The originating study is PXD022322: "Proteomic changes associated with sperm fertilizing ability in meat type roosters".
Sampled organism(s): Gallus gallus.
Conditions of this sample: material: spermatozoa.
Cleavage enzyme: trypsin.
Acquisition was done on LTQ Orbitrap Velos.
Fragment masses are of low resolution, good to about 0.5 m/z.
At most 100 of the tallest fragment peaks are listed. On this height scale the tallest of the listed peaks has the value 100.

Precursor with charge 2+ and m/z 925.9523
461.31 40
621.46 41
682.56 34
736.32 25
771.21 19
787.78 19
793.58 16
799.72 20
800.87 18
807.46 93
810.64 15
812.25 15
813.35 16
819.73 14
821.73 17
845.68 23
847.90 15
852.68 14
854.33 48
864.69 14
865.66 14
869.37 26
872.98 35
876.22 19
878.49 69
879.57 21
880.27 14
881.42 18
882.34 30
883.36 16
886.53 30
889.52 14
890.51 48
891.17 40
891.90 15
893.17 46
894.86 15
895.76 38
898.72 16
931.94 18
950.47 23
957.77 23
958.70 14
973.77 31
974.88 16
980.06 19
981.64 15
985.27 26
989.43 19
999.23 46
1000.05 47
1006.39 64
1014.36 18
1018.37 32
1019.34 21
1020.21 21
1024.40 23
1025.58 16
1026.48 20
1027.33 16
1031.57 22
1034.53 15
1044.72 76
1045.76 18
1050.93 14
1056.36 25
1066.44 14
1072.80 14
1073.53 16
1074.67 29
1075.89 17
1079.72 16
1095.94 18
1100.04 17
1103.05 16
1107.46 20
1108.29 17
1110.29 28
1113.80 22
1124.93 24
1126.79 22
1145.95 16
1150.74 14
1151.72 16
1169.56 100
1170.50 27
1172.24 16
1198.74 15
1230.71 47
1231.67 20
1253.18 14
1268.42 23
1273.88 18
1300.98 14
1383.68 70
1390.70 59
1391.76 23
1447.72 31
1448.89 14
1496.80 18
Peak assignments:
461.31  y4+
621.46  y5+
807.46  y6+
878.49  y7+
1006.39  y8+
1169.56  y9+
1383.68  y11+
1496.80  y12+
682.56  b7+
845.68  b8+
973.77  b9+
1044.72  b10+
1230.71  b11+
1390.70  b12+
1447.72  b13+
879.57  y7+ iso1
974.88  b9+ iso1
1045.76  b10+ iso1
1170.50  y9+ iso1
1231.67  b11+ iso1
1391.76  b12+ iso1
1448.89  b13+ iso1
Leading candidate: GVVVIDVYQAWC(cam)GPC(cam)K
Probability correct: 0.99
Runners-up: nothing close
Modifications: carbamidomethylation on C12 and carbamidomethylation on C15
Precursor error: +2.4 ppm
Backbone bonds with an ion: 9 of 15
Protein match: NME/NM23 family member 8 (NME8, A0A1D5PUV4)
Location: 28-43
Taxon: Gallus gallus
Order not shown by the fragments: G1-V4, D6-V7, P14-K16